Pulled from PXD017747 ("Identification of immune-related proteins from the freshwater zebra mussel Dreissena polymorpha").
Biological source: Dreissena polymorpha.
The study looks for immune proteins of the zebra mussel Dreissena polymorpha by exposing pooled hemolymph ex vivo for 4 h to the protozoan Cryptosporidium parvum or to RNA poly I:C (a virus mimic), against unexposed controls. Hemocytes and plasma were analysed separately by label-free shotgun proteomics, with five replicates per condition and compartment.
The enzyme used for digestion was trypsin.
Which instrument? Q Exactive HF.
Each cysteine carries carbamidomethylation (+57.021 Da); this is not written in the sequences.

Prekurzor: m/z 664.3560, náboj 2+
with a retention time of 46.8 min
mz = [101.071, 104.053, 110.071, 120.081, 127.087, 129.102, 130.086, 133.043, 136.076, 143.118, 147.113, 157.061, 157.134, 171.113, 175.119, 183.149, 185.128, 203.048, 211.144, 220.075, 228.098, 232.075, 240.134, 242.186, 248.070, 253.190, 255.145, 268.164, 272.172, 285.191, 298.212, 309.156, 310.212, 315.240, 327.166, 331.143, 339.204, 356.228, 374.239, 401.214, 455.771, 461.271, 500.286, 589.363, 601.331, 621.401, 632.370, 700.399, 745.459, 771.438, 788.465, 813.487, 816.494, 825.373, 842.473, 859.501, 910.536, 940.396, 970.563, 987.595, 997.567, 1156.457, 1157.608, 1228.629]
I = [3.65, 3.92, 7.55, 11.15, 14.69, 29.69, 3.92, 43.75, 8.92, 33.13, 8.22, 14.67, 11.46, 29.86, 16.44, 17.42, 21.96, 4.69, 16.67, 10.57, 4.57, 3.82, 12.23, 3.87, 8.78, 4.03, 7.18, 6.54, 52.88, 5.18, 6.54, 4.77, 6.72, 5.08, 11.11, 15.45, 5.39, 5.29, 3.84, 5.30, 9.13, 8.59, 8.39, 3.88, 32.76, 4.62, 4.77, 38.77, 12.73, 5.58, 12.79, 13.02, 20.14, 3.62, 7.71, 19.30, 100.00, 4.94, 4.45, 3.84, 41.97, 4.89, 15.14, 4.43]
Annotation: imm. C(cam) 133.043, a2 143.118, b2 171.113, y1 175.119, internal PI-CO 183.149, internal PI 211.144, internal CS-CO 220.075, internal AC 232.075, internal CS 248.070, y2-NH3 255.145, y2 272.172, internal PIV 310.212, b3 331.143, y3 401.214, y8++ 455.771, y4 500.286, y5 601.331, y6 700.399, y7 813.487, y8 910.536, y9 997.567, y10 1157.608, y11 1228.629
Best hit: VACSPIVTVEPR (high)
Mass error: +0.7 ppm
Bonds covered: 11 of 11
Neutral mass: 1326.697 Da